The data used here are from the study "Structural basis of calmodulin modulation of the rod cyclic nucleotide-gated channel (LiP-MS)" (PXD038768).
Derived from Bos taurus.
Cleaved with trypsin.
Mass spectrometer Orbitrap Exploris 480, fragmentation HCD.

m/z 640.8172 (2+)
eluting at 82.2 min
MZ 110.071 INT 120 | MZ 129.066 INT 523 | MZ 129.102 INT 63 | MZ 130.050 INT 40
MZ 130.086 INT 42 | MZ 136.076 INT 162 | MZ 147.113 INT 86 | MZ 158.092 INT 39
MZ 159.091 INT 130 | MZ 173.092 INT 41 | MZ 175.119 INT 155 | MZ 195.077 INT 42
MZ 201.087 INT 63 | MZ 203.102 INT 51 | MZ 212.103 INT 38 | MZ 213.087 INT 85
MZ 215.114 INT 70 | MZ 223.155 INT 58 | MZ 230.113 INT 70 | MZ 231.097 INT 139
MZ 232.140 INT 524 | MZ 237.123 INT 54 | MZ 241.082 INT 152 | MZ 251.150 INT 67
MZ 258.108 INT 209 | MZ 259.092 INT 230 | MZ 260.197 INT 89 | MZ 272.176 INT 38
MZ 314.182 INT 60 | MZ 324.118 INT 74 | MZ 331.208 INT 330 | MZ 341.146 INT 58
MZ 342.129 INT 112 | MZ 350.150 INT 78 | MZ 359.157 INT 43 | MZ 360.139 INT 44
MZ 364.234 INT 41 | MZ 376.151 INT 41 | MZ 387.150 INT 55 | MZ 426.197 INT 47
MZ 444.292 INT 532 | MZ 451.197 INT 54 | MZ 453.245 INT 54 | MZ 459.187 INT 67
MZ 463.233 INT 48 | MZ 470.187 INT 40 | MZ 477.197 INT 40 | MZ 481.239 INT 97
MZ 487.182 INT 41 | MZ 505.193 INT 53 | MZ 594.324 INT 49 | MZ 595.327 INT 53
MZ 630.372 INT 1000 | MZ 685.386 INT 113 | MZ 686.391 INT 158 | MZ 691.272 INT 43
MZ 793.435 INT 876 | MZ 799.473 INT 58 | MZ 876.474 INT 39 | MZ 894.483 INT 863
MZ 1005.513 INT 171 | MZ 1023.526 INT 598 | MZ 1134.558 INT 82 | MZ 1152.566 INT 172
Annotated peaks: 175.119 -> y(1), 232.140 -> y(2), 331.208 -> y(3), 444.292 -> y(4), 630.372 -> y(5), 793.435 -> y(6), 894.483 -> y(7), 1023.526 -> y(8), 1152.566 -> y(9), 129.066 -> b(2), 258.108 -> b(3), 387.150 -> b(4), 158.092 -> y(1)-NH3, 215.114 -> y(2)-NH3, 314.182 -> y(3)-NH3, 876.474 -> y(7)-H2O, 1005.513 -> y(8)-H2O, 1134.558 -> y(9)-H2O, 470.187 -> b(5)-H2O, 230.113 -> a(3), 359.157 -> a(4), 173.092 -> internal AE-CO, 201.087 -> internal AE, 203.102 -> internal ET-CO, 213.087 -> internal ET-H2O, 231.097 -> internal ET, 241.082 -> internal EE-H2O, 259.092 -> internal EE, 342.129 -> internal EET-H2O, 350.150 -> internal YW, 360.139 -> internal EET, 451.197 -> internal TYW, 463.233 -> internal YWL, 136.076 -> immonium Y, 159.091 -> immonium W
Candidate peptides: {"GAEETYWLVGR": "99%"}
Mods: none
Precursor error: +0.1 ppm
Cleavages seen: 9 of 10
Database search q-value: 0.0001
Precursor neutral mass: 1279.620 Da